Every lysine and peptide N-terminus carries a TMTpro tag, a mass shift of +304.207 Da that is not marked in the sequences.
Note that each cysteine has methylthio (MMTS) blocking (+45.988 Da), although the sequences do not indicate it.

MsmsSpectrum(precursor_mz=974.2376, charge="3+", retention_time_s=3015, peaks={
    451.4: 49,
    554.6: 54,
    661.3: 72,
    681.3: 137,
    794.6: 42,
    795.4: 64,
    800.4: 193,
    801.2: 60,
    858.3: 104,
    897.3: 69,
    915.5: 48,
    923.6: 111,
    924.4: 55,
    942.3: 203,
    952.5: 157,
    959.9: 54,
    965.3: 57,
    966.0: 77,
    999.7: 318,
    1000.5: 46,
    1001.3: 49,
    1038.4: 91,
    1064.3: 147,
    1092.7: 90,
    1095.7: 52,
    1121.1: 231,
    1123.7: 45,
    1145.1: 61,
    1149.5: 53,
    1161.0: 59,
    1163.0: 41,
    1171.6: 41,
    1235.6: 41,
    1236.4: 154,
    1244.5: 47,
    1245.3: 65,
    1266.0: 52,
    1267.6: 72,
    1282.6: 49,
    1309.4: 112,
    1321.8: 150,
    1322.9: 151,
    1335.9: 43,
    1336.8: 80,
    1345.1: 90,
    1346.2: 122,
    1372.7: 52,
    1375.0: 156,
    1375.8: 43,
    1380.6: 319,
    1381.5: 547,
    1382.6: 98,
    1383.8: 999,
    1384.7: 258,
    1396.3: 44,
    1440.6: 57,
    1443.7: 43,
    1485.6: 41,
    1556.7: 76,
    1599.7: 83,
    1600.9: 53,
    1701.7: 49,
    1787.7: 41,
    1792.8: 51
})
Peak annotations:
ion	m/z
y1	451.4
y3	681.3
y4	794.6
y5	923.6
y6	1038.4
y8	1599.7
y8(2+)	800.4
y9(2+)	858.3
y13(2+)	1092.7
b4(2+)	554.6
b6	1321.8
b8(2+)	942.3
b9(2+)	999.7
b10(2+)	1064.3
b11(2+)	1121.1
b13(2+)	1235.6
y7-18	1149.5
y5 M+1	924.4
b6 M+1	1322.9
y8 M+1	1600.9
Possible sequences:
1. KIEQVDKEDEITEK (0.99)
Modifications: only the fixed ones | Mass error: -0.0 ppm | Protein match: Nucleolar protein 58 (NOP58, Q9Y2X3) | Protein's organism: Homo sapiens | Precursor neutral mass: 2919.691 Da | Order not fixed by the main ion series: I2-Q4, K7-E8, T12-E13

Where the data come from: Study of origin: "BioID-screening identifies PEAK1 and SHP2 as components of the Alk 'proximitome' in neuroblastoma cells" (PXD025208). This sample is of Homo sapiens origin. The proteins had been digested by trypsin. Fragment spectra were generated by CID and measured on Orbitrap Fusion Lumos. Low-resolution MS/MS; allow 0.5 m/z on fragment masses.